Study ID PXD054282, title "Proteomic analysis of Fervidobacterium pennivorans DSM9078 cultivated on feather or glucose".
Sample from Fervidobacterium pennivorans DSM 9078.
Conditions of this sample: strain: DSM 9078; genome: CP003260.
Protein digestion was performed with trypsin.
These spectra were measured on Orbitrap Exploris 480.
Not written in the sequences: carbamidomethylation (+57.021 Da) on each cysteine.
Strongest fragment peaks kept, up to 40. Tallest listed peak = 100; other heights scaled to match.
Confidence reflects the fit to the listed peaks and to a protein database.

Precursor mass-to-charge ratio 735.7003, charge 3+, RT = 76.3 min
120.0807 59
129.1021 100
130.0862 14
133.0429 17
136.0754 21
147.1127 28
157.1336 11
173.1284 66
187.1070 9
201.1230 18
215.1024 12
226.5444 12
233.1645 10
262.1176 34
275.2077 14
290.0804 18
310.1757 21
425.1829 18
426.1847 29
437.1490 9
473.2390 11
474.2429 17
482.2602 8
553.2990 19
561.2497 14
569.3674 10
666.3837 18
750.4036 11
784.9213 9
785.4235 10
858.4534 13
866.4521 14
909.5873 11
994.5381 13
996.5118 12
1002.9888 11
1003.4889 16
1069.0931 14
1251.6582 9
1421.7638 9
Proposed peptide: TVCEFFGLEDAEKAVSFKK - fairly confident
Modifications: only the fixed ones
Calculated monoisotopic mass: 2204.0824 Da
Error: -1.5 ppm
Protein match: Asp23/Gls24 family envelope stress response protein (Ferpe_0903, H9UBX1)
Measured neutral mass: 2204.079 Da
Order taken from the database: T1-V2, C3-E4, G7-L8, E9-F17
Peak annotations: 147.1127 y1 | 275.2077 y2 | 1251.6582 y11 | 1421.7638 y13 | 784.9213 y14++ | 858.4534 y15++ | 1002.9888 y17++ | 201.1230 b2 | 129.1021 y1-H2O | 130.0862 y1-NH3 | 553.2990 y10-NH3++ | 173.1284 a2 | 437.1490 int. CEF | 120.0807 Imm-F | 133.0429 Imm-C(cam) | 785.4235 y14++ M+1 | 1003.4889 y17++ M+1